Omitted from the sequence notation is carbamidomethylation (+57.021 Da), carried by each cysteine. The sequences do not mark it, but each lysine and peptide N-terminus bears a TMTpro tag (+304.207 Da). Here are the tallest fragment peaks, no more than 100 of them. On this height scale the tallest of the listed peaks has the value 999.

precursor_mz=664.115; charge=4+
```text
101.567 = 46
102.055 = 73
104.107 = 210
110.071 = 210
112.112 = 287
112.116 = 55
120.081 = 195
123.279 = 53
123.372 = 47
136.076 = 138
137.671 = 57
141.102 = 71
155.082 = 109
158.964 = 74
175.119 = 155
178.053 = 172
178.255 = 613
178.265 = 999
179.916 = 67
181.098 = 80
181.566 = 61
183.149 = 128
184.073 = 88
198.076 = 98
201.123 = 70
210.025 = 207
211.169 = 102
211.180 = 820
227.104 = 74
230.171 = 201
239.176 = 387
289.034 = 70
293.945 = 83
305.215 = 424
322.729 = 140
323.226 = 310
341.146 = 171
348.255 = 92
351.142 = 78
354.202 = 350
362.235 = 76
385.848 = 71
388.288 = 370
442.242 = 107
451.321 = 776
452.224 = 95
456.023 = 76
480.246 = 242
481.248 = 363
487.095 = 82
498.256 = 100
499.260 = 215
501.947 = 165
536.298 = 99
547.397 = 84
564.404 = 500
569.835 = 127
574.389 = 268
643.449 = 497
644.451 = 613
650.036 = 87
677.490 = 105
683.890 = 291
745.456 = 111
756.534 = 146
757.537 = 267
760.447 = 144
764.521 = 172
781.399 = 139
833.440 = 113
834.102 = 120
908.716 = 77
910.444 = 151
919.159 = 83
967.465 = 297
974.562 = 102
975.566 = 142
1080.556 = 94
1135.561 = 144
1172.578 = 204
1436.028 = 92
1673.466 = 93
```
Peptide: GSSTGSEGPAPGFPENLSLLK
ID confidence: firm
PTMs: only the fixed ones; Molecular formula: C105[13C]14H191N25[15N]4O38; Theoretical neutral mass: 2652.4256 Da; Bonds covered: 10 of 20; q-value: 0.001; Residues whose order the peaks leave open: T4-S6, P9-A10, P11-L17
Peak identities:
102.055 immonium E
120.081 immonium F
305.215 tag ion
362.235 b1
451.321 y1
536.298 b3
564.404 y2
677.490 y3
764.521 y4
781.399 b6
910.444 b7
967.465 b8
1135.561 b10

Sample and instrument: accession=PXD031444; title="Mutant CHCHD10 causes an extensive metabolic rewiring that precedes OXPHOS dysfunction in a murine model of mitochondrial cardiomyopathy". This sample is of Mus musculus origin. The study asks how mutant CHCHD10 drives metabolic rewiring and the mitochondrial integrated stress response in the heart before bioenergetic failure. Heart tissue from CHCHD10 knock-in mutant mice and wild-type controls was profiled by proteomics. Recorded for this sample: material: heart. Digested with trypsin. Acquisition: HCD on Orbitrap Fusion Lumos.